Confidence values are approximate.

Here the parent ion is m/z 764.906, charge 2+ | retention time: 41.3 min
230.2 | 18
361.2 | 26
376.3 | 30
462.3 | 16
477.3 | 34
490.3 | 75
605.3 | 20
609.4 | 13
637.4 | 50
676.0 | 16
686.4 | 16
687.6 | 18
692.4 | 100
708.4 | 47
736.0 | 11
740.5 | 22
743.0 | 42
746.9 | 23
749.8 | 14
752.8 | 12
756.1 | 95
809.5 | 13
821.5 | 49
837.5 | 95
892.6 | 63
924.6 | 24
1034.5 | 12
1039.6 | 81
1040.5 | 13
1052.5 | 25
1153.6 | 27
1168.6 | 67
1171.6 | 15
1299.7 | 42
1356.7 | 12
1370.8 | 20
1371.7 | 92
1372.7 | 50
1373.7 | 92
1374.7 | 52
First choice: (+229.16)-MEFAESQTK(+229.16)
Estimated probability: 99%
Close rivals: none close
Chemical formula: C61[13C]8H111N13[15N]2O21S; Theoretical neutral mass: 1527.8009 Da; Matched intensity: 62%; Backbone bonds with an ion: 8 of 8; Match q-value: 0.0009; Precursor neutral mass: 1527.797 Da
Fragment matches:
- 376.3: y1+
- 477.3: y2+
- 605.3: y3+
- 692.4: y4+
- 821.5: y5+
- 892.6: y6+
- 1039.6: y7+
- 1168.6: y8+
- 361.2: b1+
- 490.3: b2+
- 637.4: b3+
- 708.4: b4+
- 837.5: b5+
- 924.6: b6+
- 1052.5: b7+
- 1153.6: b8+
- 1034.5: b7-H2O+
- 462.3: a2+
- 609.4: a3+
- 756.1: precursor-H2O++
- 1040.5: y7+ 13C

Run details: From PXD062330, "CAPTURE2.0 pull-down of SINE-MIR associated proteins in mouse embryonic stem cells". The biological source of the sample is Mus musculus. Experimental condition: strain: embryonic stem cells; material: cells; extract: CAPTURE2.0 biotin pull-down (biotinylated dCas9 with MIR-targeting sgRNAs). Peptides were generated by digestion with trypsin. Which instrument and fragmentation? Orbitrap Eclipse and CID. Fragment m/z values are accurate only to about 0.5.